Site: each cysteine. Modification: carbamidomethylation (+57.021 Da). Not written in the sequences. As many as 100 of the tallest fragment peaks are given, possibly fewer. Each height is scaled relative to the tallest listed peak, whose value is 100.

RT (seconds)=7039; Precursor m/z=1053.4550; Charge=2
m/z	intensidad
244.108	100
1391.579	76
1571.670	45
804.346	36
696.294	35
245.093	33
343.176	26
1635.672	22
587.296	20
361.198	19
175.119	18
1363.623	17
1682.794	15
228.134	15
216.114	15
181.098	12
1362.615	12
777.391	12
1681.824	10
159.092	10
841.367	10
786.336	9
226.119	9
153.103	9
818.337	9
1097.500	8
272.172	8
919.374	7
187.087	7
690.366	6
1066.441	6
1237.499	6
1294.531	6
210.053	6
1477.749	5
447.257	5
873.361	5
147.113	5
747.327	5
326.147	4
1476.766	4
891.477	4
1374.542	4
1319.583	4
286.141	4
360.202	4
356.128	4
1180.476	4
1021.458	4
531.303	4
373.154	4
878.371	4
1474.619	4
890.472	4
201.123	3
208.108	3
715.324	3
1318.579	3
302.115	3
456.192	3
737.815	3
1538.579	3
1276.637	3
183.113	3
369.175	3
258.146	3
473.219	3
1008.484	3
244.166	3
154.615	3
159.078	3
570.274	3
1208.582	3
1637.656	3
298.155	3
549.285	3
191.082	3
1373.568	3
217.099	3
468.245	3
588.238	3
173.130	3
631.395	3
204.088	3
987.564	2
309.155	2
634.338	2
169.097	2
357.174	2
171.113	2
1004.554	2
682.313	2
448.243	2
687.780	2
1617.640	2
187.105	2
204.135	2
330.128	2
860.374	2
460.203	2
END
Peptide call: GWVQPM(ox)PGGNFDGCPEWR
ID confidence: firm, 99%
Modified residues: oxidation on M6; Error: +3.4 ppm; Matched intensity: 67%; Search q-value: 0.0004; Protein: GRAM domain-containing protein (C18B2.4, Q18075); Protein positions: 94-111; Organism: Caenorhabditis elegans; Precursor neutral mass: 2104.895 Da; Order not shown by the fragments: G1-W2, P5-M6, P15-E16
Interpreted peaks:
b2	244.11
y12	1391.58
y14-CH4SO	1571.67
y6	804.35
y12(2+)	696.29
internal PM(ox)	245.09
b3	343.18
y14	1635.67
y4	587.30
y2	361.20
y1	175.12
internal VQ	228.13
a2	216.11
imm. W	159.09
y6-H2O	786.34
internal QP	226.12
y14(2+)	818.34
y7	919.37
y8	1066.44
y10	1237.50
y11	1294.53
y15-H2O(2+)	873.36
y5	747.33
internal PGGN	326.15
y12-NH3	1374.54
y9	1180.48
p-CH4SO(2+)	1021.46
internal QPM(ox)	373.15
y13-CH4SO	1474.62
b6	715.32
internal M(ox)PG	302.12
internal PM(ox)PGG	456.19
y3-NH3	473.22
y12-H2O	1373.57
internal PM(ox)-CO	217.10
internal PGGNFD	588.24
y12-NH3(2+)	687.78

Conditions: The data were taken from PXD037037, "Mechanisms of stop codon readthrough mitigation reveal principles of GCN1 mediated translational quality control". Species listed for the study: Caenorhabditis elegans and Homo sapiens. Digest: trypsin. These are HCD spectra acquired on Q Exactive HF.